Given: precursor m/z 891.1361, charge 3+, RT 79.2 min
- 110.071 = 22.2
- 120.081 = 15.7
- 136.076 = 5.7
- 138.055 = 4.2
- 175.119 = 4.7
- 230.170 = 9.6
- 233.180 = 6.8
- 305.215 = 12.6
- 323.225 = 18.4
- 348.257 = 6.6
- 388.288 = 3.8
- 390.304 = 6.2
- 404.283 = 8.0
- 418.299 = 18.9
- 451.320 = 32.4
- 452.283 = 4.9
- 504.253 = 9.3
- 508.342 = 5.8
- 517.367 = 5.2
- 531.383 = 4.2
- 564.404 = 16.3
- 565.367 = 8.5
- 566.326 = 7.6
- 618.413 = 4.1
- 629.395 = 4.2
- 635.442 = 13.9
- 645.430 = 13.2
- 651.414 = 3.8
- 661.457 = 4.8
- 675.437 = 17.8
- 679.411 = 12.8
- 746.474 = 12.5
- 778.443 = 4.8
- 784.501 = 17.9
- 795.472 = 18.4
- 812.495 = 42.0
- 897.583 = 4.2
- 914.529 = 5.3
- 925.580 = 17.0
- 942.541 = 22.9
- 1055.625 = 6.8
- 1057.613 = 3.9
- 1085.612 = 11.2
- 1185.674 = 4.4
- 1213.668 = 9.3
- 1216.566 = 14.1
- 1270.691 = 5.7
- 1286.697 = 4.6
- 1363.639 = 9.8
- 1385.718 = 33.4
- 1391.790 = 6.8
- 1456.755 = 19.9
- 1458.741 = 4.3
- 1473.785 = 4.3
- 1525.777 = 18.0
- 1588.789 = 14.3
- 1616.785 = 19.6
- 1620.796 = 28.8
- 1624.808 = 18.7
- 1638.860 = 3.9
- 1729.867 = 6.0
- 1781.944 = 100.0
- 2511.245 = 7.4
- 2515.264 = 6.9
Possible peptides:
* (+304.21)-VLTGHIC(+57.02)QGDAC(+57.02)IFC(+57.02)ALK(+304.21) - high
Chemical formula: C104[13C]14H193N27[15N]4O32S3
Calculated mass: 2670.3941 Da
Precursor error: -2.9 ppm
Share of listed intensity explained: 51%
Measured neutral mass: 2670.386 Da
Residues the ladder does not order: none
Identified fragments:
- 110.071 = 22.2 (H immonium)
- 120.081 = 15.7 (F immonium)
- 136.076 = 5.7 (n/a)
- 138.055 = 4.2 (n/a)
- 175.119 = 4.7 (n/a)
- 230.170 = 9.6 (n/a)
- 233.180 = 6.8 (n/a)
- 305.215 = 12.6 (tag ion)
- 323.225 = 18.4 (n/a)
- 348.257 = 6.6 (n/a)
- 388.288 = 3.8 (n/a)
- 390.304 = 6.2 (n/a)
- 404.283 = 8.0 (b(1))
- 418.299 = 18.9 (n/a)
- 451.320 = 32.4 (y(1))
- 452.283 = 4.9 (n/a)
- 504.253 = 9.3 (n/a)
- 508.342 = 5.8 (n/a)
- 517.367 = 5.2 (b(2))
- 531.383 = 4.2 (n/a)
- 564.404 = 16.3 (y(2))
- 565.367 = 8.5 (n/a)
- 566.326 = 7.6 (n/a)
- 618.413 = 4.1 (b(3))
- 629.395 = 4.2 (n/a)
- 635.442 = 13.9 (y(3))
- 645.430 = 13.2 (n/a)
- 651.414 = 3.8 (n/a)
- 661.457 = 4.8 (n/a)
- 675.437 = 17.8 (b(4))
- 679.411 = 12.8 (n/a)
- 746.474 = 12.5 (n/a)
- 778.443 = 4.8 (y(4)-NH3)
- 784.501 = 17.9 (a(5))
- 795.472 = 18.4 (y(4))
- 812.495 = 42.0 (b(5))
- 897.583 = 4.2 (a(6))
- 914.529 = 5.3 (n/a)
- 925.580 = 17.0 (b(6))
- 942.541 = 22.9 (y(5))
- 1055.625 = 6.8 (y(6))
- 1057.613 = 3.9 (a(7))
- 1085.612 = 11.2 (b(7))
- 1185.674 = 4.4 (a(8))
- 1213.668 = 9.3 (b(8))
- 1216.566 = 14.1 (n/a)
- 1270.691 = 5.7 (b(9))
- 1286.697 = 4.6 (y(8))
- 1363.639 = 9.8 (n/a)
- 1385.718 = 33.4 (b(10))
- 1391.790 = 6.8 (n/a)
- 1456.755 = 19.9 (b(11))
- 1458.741 = 4.3 (y(10))
- 1473.785 = 4.3 (n/a)
- 1525.777 = 18.0 (n/a)
- 1588.789 = 14.3 (a(12))
- 1616.785 = 19.6 (b(12))
- 1620.796 = 28.8 (n/a)
- 1624.808 = 18.7 (n/a)
- 1638.860 = 3.9 (n/a)
- 1729.867 = 6.0 (b(13))
- 1781.944 = 100.0 (n/a)
- 2511.245 = 7.4 (n/a)
- 2515.264 = 6.9 (n/a)

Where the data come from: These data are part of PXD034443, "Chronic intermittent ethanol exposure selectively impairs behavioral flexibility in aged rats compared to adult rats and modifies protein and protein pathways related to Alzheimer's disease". Biological source: Rattus norvegicus. Cleaved with trypsin. Note that the instrument was Q Exactive HF.